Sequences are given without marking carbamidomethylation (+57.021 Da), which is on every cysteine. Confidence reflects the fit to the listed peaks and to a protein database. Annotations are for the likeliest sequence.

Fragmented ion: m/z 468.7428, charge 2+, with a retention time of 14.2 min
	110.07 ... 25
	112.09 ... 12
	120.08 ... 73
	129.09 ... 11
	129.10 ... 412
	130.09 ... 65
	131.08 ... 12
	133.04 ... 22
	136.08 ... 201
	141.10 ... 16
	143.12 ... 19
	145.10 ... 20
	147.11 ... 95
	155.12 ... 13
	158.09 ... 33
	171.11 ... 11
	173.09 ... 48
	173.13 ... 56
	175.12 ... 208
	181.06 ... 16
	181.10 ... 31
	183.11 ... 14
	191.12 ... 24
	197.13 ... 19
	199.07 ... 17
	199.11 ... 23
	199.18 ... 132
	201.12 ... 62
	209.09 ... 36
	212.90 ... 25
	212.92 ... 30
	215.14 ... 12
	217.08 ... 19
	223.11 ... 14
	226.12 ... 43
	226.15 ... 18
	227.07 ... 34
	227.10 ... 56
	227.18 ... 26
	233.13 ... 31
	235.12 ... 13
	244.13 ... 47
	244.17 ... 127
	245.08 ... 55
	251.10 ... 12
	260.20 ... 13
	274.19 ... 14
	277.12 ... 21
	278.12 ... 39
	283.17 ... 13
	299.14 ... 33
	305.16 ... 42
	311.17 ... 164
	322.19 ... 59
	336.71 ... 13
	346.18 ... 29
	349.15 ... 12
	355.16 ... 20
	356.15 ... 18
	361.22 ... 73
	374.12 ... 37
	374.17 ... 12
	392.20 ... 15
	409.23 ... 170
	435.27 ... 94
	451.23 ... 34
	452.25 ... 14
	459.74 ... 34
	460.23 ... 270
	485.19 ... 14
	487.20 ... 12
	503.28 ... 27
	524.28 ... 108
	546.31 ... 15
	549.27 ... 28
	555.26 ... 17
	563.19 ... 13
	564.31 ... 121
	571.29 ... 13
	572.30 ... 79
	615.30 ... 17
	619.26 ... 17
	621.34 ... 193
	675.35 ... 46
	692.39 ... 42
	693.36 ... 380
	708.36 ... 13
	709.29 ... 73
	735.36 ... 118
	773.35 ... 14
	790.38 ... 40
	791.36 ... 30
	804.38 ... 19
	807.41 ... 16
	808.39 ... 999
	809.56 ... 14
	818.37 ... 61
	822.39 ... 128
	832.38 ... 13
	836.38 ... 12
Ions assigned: 175.12 -> y1 +R, 322.19 -> y2 +F, 435.27 -> y3 +L, 564.31 -> y4 +E, 693.36 -> y5 +E, 808.39 -> y6 +D, 244.13 -> b2 +KD, 615.30 -> b5 +EEL, 158.09 -> y1-17, 305.16 -> y2-17, 546.31 -> y4-18, 675.35 -> y5-18, 790.38 -> y6-18, 791.36 -> y6-17, 226.12 -> b2-18, 227.10 -> b2-17, 355.16 -> b3-18, 356.15 -> b3-17, 485.19 -> b4-17, 459.74 -> p-18^2, 460.23 -> p-17^2, 217.08 -> int(DE-28), 227.07 -> int(DE-18), 245.08 -> int(DE), 374.12 -> int(DEE), 487.20 -> int(DEEL), 112.09 -> immonium R-17, 120.08 -> immonium F
Peptide: KDEELFR
ID confidence: 99%
Other possibilities: none
Mods: none
Explained intensity: 45%
Bond coverage: 6 of 6
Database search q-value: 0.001
Protein match: Barrier-to-autointegration factor (banf1, Q6P026)
Protein positions: 55-61
Species: Danio rerio
Residues whose order the peaks leave open: none

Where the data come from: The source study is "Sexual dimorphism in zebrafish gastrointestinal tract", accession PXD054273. The sample material stems from Danio rerio. Recorded for this sample: material: gastrointestinal tract. Protease: trypsin. Mass spectrometer: Q Exactive HF. Fragmentation method: HCD.